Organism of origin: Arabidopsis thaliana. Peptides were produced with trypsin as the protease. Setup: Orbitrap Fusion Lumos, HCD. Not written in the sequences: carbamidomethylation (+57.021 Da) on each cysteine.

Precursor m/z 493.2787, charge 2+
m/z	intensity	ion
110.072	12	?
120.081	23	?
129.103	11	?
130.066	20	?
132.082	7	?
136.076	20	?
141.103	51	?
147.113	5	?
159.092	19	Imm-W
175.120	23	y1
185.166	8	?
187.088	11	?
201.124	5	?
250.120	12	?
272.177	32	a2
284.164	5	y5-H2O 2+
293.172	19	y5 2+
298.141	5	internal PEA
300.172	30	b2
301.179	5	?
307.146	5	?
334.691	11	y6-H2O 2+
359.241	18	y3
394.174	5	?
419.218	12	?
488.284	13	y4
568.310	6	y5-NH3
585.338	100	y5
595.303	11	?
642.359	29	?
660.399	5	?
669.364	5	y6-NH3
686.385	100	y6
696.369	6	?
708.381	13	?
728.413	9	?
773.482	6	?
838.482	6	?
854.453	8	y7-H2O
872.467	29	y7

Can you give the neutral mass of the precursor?
984.543 Da. Working: subtract the proton mass 1.00728 from the m/z, then multiply by 2.

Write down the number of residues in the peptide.
It contains 8 residues.

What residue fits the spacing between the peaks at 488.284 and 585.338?
The spacing of 97.054 matches proline (P), whose residue mass is 97.053.

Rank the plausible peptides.
1. IWTPEALR (secure)

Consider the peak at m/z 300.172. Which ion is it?
You are looking at b2 at m/z 300.172, which corresponds to the first 2 residues (IW), charge 1+.

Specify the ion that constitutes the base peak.
m/z 686.385 represents y6, namely the last 6 residues (TPEALR), charge 1+.